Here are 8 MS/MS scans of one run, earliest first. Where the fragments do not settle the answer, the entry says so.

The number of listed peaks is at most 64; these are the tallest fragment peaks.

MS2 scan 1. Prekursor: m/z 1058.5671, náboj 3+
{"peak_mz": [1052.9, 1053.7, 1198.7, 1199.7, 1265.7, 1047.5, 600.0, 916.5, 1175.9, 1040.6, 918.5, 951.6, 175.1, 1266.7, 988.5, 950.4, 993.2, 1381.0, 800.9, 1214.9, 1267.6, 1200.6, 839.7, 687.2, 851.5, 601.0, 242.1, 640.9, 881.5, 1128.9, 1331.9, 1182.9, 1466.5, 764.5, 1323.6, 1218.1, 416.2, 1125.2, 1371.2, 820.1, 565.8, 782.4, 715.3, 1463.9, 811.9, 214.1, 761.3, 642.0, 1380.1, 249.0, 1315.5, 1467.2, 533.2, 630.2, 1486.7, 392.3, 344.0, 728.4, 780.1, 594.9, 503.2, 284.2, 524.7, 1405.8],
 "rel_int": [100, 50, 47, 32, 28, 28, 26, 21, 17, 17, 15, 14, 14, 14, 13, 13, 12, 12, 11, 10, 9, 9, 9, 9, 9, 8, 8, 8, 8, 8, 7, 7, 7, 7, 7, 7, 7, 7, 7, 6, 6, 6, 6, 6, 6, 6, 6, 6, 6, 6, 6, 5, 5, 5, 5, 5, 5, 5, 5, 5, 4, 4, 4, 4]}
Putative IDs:
1. QLTANTGHTIHVHYPGNRQPNPPLILQR picked at isotope +1 | very low, 25%
2. QLTAN(+0.98)TGHTIHVHYPGNRQPNPPLILQR | very low, 20%
3. Q(+0.98)LTANTGHTIHVHYPGNRQPNPPLILQR | very low, 15%
4. QLTANTGHTIHVHYPGNRQ(+0.98)PNPPLILQR | very low, 10%
Assignments, assuming the first: 175.1 y1; 214.1 a2; 242.1 b2; 416.2 y3; 800.9 y14^2+; 950.4 y8 or y16^2+; 1047.5 y9; 1125.2 y19^2+; 1175.9 y20^2+; 1331.9 y11; 1380.1 y24^2+; 1466.5 y26^2+

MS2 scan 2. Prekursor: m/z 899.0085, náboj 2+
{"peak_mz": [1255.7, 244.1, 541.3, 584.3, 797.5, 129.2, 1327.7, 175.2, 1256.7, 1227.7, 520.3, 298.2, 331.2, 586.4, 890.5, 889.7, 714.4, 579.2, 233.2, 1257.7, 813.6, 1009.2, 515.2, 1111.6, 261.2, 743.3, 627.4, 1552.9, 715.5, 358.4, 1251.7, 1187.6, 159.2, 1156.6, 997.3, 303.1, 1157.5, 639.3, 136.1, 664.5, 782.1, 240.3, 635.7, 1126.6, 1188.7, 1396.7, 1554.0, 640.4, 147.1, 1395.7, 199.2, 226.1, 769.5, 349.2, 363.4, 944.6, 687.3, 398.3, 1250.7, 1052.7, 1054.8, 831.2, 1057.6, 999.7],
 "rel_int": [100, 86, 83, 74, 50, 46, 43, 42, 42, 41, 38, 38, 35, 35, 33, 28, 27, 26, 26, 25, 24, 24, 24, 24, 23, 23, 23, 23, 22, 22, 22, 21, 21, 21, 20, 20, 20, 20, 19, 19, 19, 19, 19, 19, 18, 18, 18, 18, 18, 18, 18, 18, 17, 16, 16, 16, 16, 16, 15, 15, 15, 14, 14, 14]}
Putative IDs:
1. RSPQQTVPYVVPLSPK picked at isotope +1 | high, 99%
Monoisotopic mass: 1794.9992 Da
Explained intensity: 40%
Assignments: 129.2 a1; 136.1 Y immonium; 147.1 y1; 226.1 b2-H2O or y2-H2O; 244.1 y2 or b2; 331.2 y3; 541.3 y5; 579.2 b5-H2O; 640.4 y6; 664.5 y12^2+; 797.5 b7; 889.7 parent-H2O^2+; 999.7 y9; 1057.6 b9; 1156.6 b10; 1255.7 b11; 1256.7 b11 isotope; 1327.7 y12; 1552.9 y14 or b14

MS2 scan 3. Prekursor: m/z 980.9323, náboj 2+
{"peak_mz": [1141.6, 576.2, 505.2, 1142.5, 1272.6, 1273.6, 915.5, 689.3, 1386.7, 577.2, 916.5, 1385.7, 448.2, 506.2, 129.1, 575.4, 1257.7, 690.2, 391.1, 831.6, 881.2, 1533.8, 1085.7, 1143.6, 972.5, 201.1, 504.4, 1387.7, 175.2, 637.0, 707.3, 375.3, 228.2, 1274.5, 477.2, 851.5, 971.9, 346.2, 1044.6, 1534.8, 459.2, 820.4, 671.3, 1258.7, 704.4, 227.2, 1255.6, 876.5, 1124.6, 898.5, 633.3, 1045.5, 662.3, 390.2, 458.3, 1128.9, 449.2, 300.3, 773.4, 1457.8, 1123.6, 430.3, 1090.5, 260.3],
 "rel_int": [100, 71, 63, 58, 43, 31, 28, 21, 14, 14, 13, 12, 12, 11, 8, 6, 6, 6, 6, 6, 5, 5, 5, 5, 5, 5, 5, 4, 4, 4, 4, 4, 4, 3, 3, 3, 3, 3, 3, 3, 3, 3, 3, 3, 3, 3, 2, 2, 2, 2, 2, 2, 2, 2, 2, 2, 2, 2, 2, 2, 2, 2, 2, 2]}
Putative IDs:
1. CS[-18.0106]VCGGAIM[+15.9949]PEPGQEETVR | very low, 25%
2. CS[-18.0106]VCGGAM[+15.9949]IPEPGQEETVR | very low, 10%
The peaks leave doubt about the order of one residue pair.
Assignments, assuming the first: 175.2 y1; 504.4 y4; 633.3 y5; 820.4 b9; 898.5 y8-NH3; 915.5 y8; 916.5 y8 isotope; 971.9 parent-H2O^2+; 1044.6 y9; 1045.5 y9 isotope; 1123.6 y10-H2O; 1124.6 y10-NH3; 1141.6 y10; 1142.5 y10 isotope

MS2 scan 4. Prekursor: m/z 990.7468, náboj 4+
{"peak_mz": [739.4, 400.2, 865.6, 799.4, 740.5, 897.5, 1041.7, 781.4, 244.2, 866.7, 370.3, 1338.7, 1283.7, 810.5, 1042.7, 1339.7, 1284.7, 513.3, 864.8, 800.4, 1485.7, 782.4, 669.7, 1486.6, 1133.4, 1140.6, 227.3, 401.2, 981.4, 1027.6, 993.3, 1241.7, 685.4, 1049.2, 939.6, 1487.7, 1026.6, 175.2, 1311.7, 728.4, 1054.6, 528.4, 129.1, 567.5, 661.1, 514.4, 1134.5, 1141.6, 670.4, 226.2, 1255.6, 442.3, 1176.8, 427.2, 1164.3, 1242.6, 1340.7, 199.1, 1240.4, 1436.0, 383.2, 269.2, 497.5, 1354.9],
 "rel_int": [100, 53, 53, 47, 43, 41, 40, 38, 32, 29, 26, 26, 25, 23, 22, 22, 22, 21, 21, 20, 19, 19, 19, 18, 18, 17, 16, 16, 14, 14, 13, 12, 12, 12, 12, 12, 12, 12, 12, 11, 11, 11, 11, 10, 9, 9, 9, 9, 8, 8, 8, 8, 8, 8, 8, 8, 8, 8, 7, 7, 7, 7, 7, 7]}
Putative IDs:
1. TGPSGQSLAPPPPPYRQPPGVPN(+0.98)GPSSPTNESAPELPQR | very low, 30%
2. TGPSGQSLAPPPPPYR(+0.98)QPPGVPNGPSSPTNESAPELPQR | very low, 25%
3. TGPSGQSLAPPPPPYRQPPGVPNGPSSPTNESAPELPQR picked at isotope +1 | very low, 15%
Assignments, assuming the first: 175.2 y1; 370.3 y6^2+; 400.2 y3 or b5; 497.5 b11^2+; 513.3 y4; 514.4 y4 isotope; 528.4 b6; 728.4 b8; 739.4 y6; 740.5 y6 isotope; 781.4 b9-H2O; 799.4 b9; 800.4 b9 isotope; 810.5 y7; 897.5 y8; 1026.6 y9; 1041.7 b21^2+; 1054.6 y30^3+; 1140.6 y10; 1141.6 y10 isotope; 1241.7 y11; 1242.6 y11 isotope; 1311.7 b27^2+; 1338.7 y12; 1339.7 y12 isotope; 1436.0 y27^2+

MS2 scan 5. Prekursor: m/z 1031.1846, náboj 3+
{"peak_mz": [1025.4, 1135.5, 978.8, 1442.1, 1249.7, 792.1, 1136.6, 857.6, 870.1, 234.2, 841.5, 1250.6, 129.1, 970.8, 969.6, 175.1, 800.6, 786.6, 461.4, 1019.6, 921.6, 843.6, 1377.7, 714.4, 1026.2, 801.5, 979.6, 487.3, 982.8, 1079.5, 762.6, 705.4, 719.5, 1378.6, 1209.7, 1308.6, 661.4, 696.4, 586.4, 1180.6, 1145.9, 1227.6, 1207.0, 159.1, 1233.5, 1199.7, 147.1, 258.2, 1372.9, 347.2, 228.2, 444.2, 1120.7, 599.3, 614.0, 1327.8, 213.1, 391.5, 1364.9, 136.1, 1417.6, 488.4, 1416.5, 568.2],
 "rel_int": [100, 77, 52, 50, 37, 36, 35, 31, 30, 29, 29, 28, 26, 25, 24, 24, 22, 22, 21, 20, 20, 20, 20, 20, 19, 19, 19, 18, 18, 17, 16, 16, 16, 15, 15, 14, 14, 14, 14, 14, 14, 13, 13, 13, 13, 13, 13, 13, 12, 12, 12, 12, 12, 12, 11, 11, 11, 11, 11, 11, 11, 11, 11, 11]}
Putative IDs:
1. QGREQNKPDSSPLYIQN(+0.98)PFETSLNISK | medium, 80%
2. QGREQNKPDSSPLYIQNPFETSLNISK picked at isotope +1 | very low, 10%
Assignments, assuming the first: 129.1 y1-H2O; 136.1 Y immonium; 147.1 y1; 234.2 y2; 347.2 y3; 444.2 y4-NH3; 461.4 y4; 599.3 b5; 661.4 y6; 696.4 b6-NH3; 719.5 b13^2+; 762.6 y7; 792.1 b14-H2O^2+; 841.5 b7; 857.6 b15^2+; 921.6 b16^2+ or b8-NH3; 969.6 y25^3+; 978.8 b17^2+; 1025.4 parent-H2O^3+; 1135.5 y10; 1136.6 y10 isotope; 1209.7 b11-H2O; 1227.6 b11; 1233.5 y11-NH3

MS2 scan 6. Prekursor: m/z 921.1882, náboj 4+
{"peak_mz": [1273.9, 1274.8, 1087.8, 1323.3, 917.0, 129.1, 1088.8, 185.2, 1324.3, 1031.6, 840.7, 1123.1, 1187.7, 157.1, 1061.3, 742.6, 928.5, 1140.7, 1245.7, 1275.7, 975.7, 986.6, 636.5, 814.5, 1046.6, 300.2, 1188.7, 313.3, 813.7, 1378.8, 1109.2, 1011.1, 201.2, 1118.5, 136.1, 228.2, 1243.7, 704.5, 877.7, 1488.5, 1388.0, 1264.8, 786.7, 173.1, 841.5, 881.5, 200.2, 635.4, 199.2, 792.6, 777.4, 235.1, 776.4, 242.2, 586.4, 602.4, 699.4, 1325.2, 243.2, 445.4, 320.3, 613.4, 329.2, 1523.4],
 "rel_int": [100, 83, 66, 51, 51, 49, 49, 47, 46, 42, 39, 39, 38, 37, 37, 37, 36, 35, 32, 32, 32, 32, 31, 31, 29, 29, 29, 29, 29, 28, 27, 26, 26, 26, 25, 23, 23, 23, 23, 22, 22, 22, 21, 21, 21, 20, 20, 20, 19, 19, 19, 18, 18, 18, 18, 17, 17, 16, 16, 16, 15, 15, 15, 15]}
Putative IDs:
1. IADFGMASLQVGDSLLETSCGSPHYACPEVIRGEK picked at isotope +1 | medium, 70%
2. IADFGMASLQ[+0.9840]VGDSLLETSCGSPHYACPEVIRGEK | very low, 20%
Deamidation and a 13C precursor both add about 1 Da.
Assignments, assuming the first: 129.1 y1-H2O; 136.1 Y immonium; 157.1 a2; 185.2 b2; 300.2 b3; 602.4 y5; 635.4 b6; 917.0 y17^2+; 1011.1 b20-H2O^2+; 1140.7 b23^2+; 1264.8 y11; 1388.0 y26^2+; 1488.5 y28^2+

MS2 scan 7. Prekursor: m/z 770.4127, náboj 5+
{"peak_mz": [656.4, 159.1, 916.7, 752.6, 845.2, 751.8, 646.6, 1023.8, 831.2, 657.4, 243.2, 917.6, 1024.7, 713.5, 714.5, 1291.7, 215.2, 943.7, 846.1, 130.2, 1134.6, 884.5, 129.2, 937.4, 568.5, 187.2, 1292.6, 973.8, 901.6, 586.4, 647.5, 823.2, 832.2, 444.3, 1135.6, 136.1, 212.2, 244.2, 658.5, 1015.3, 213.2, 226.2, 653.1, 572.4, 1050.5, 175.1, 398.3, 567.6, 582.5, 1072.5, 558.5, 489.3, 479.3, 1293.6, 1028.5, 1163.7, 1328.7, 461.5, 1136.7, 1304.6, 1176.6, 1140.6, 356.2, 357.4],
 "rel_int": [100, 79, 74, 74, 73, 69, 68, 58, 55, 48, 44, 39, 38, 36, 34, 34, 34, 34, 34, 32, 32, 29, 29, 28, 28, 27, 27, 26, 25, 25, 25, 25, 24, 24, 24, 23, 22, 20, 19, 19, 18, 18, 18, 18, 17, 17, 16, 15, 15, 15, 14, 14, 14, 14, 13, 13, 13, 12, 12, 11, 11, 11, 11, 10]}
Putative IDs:
1. IELFGRPHNVQPNWITLGN(+0.98)QLDGIHLLDPDVVAR | low, 45%
2. IELFGRPHNVQPNWITLGNQ(+0.98)LDGIHLLDPDVVAR | very low, 15%
3. IELFGRPHNVQPNWITLGNQLDGIHLLDPDVVAR picked at isotope +1 | very low, 15%
Assignments, assuming the first: 159.1 W immonium; 175.1 y1; 215.2 a2; 243.2 b2; 356.2 b3; 444.3 y4; 582.5 b10^2+; 646.6 b11^2+; 653.1 y12^2+; 656.4 y6; 657.4 y6 isotope; 751.8 b13^2+; 831.2 y15^2+; 845.2 b14^2+; 884.5 y8; 901.6 b15^2+; 973.8 y18^2+; 1023.8 y19^2+; 1028.5 b18-NH3^2+ or b18-H2O^2+; 1134.6 y10; 1135.6 y10 isotope; 1163.7 b10; 1291.7 b11; 1292.6 b11 isotope; 1304.6 y12

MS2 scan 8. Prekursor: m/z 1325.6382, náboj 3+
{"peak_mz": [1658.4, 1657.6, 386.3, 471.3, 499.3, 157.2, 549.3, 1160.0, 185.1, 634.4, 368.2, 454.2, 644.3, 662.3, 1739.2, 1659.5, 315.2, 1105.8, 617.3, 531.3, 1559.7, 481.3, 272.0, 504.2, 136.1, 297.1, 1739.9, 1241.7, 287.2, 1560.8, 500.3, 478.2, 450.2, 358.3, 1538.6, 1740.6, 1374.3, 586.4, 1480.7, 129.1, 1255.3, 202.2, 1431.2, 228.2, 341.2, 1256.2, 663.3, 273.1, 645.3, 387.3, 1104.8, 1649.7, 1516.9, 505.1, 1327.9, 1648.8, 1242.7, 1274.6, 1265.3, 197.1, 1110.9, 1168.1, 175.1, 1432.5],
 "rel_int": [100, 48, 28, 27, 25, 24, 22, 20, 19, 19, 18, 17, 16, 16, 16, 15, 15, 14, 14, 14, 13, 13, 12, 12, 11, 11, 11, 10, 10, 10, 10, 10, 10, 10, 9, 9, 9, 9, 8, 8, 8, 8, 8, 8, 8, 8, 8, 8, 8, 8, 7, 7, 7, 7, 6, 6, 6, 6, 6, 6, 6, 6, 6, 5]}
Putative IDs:
1. ALSGGLYPVSAVLCDD[-18.0106]DIM[+15.9949]LTIKPGEHGSTYGGNPLGCR | very low, 5%
2. ALSGGLYPVSAVLCDDD[-18.0106]IM[+15.9949]LTIKPGEHGSTYGGNPLGCR | very low, 5%
3. ALSGGLYPVSAVLCDDDIM[+15.9949]LTIKPGEHGST[-18.0106]YGGNPLGCR | very low, 5%
4. ALSGGLYPVSAVLCDDDIM[+15.9949]LT[-18.0106]IKPGEHGSTYGGNPLGCR | very low, 5%
The doubt is over which residue is modified.
Assignments, assuming the first: 136.1 Y immonium; 157.2 a2; 175.1 y1; 185.1 b2; 368.2 b5-H2O; 386.3 b5; 471.3 a6; 481.3 b6-H2O; 499.3 b6; 500.3 b6 isotope; 634.4 a7; 644.3 b7-H2O; 645.3 b7-H2O isotope; 662.3 b7; 663.3 b7 isotope; 1265.3 y24^2+; 1374.3 y26^2+; 1480.7 y28^2+; 1559.7 y30^2+; 1657.6 y32^2+; 1658.4 b33^2+; 1739.2 y33^2+

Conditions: Species sampled: Homo sapiens. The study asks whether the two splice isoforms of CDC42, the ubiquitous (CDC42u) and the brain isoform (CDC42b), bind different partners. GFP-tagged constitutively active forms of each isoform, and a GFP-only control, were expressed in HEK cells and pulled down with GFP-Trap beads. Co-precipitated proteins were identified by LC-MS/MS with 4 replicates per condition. The sample: strain: HEK; material: cell lysate; extract: GFP-Trap immunoprecipitation, on-bead trypsin/LysC digest; time: 2 days after transfection. The digestion used trypsin. Acquisition: HCD on Orbitrap Fusion. The fragment scans are low resolution (about ±0.5 m/z).